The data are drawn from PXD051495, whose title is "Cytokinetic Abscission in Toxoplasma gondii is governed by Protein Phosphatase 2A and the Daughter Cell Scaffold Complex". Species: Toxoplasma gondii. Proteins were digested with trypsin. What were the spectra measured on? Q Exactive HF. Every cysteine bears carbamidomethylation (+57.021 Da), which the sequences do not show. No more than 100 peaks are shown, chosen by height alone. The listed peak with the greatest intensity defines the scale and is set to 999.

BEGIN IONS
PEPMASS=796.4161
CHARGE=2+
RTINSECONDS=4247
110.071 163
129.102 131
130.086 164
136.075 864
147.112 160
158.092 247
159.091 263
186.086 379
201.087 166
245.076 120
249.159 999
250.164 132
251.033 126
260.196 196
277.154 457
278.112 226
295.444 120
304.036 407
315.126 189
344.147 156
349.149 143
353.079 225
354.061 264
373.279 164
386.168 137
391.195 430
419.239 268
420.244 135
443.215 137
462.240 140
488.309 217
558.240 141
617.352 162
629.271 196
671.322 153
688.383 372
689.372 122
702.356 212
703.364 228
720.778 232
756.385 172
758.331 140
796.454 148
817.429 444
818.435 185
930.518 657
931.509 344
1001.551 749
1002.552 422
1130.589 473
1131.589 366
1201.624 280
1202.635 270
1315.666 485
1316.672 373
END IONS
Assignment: LYNAEALEAEDILK
Estimated confidence: 99%
Modifications: none | Elemental formula: C71H114N16O25 | Calculated mass: 1590.8141 Da | Error: +2.2 ppm | Share of listed intensity explained: 70% | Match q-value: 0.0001 | Observed mass: 1590.818 Da
Ions assigned:
129.10: y1-H2O+
130.09: y1-NH3+
136.08: imm Y
147.11: y1+
158.09: internal NA-CO
186.09: internal NA
201.09: internal AE
245.08: internal ED
249.16: a2+
250.16: a2+ isotope
260.20: y2+
277.15: b2+
278.11: internal YN
349.15: internal YNA
373.28: y3+
386.17: internal NAEA
391.20: b3+
462.24: b4+
488.31: y4+
617.35: y5+
688.38: y6+
817.43: y7+
818.44: y7+ isotope
930.52: y8+
1001.55: y9+
1002.55: y9+ isotope
1130.59: y10+
1131.59: y10+ isotope
1201.62: y11+
1202.64: y11+ isotope
1315.67: y12+
1316.67: y12+ isotope
Probable second peptide in the scan: VDEVLSM(ox)VPADPFR/2 at m/z 795.90, with b3+ 344.15, y3+ 419.24, b4+ 443.22, y6+ 702.36